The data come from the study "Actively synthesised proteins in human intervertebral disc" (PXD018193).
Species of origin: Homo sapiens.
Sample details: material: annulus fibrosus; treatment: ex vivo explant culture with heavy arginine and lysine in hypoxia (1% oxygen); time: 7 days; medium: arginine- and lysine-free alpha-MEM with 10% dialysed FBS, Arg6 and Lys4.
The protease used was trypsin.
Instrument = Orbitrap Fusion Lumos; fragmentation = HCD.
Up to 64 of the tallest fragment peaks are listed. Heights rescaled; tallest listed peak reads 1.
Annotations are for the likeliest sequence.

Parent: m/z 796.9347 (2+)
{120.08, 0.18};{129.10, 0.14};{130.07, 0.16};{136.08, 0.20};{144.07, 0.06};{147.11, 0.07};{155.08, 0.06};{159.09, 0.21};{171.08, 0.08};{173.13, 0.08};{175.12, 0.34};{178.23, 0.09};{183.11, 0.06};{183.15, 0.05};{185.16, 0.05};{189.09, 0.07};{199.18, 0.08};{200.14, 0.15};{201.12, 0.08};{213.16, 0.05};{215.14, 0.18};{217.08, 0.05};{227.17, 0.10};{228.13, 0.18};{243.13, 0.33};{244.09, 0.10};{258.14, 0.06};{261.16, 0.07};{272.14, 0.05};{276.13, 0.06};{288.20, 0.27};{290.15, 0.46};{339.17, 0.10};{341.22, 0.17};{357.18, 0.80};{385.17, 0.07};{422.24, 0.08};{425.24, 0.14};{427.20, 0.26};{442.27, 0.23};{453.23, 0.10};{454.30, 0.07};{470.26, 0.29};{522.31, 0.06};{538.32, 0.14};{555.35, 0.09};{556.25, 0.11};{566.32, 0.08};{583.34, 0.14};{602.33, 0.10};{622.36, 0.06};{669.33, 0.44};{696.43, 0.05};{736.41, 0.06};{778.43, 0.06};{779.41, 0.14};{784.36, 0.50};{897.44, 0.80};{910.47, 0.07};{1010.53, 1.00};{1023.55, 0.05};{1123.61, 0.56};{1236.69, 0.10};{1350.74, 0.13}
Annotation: y1 +R (175.12), y2 +N(deam) (290.15), y3 +H (427.20), y4 +Q(deam) (556.25), y5 +L (669.33), y6 +D (784.36), y7 +L (897.44), y8 +L (1010.53), y9 +L (1123.61), y10 +L (1236.69), y11 +N (1350.74), b2 +LE (243.13), b3 +N (357.18), b4 +L (470.26), b5 +L (583.34), b6 +L (696.43), y2-H2O (272.14), b3-H2O (339.17), b4-NH3 (453.23), b5-NH3 (566.32), a2 (215.14), a4 (442.27), a5 (555.35), LL-CO internal (199.18), NL-CO internal (200.14), LL internal (227.17), NL internal (228.13), EN internal (244.09), NLL internal (341.22), NLLL internal (454.30)
Potential peptides:
* LENLLLLDLQ(deam)HN(deam)R (prob. 0.99)
Modifications: deamidation on Q10 and deamidation on N12 | Molecular formula: C70H117N19O23 | Mass error: -1.3 ppm | Matched intensity: 71% | Protein match: Prolargin (PRELP, P51888) | Location: 194-206 | Organism: Homo sapiens | Neutral mass: 1591.855 Da | Order not shown by the fragments: L1-E2